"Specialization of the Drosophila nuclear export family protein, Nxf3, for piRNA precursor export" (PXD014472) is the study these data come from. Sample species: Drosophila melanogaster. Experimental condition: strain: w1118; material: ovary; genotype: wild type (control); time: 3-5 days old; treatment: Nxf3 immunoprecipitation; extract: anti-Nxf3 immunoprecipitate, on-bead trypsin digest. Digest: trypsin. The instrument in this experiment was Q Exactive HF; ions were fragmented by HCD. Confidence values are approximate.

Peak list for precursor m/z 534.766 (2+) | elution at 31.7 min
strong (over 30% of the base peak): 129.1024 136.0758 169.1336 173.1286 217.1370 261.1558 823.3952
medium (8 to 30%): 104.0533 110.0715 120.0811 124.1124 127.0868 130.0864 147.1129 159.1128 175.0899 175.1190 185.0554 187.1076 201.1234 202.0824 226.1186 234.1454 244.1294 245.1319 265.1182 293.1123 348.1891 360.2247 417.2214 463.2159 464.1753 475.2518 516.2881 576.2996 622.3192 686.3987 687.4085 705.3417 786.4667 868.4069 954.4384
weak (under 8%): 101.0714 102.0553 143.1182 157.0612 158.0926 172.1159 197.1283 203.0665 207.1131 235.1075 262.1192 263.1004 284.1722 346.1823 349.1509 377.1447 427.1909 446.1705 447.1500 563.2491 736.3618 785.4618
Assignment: SLYELDNSK
Assignment confidence: 0.99
Modifications: none; Theoretical neutral mass: 1067.5135 Da; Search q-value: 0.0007; Species: Drosophila melanogaster
Interpreted peaks: 173.1286: a2+; 136.0758: imm(Y); 129.1024: y1-H2O+; 576.2996: y5+; 147.1129: y1+; 201.1234: b2+; 868.4069: y7+; 705.3417: y6+; 348.1891: y3+; 463.2159: y4+; 234.1454: y2+; 130.0864: y1-NH3+; 102.0553: imm(E)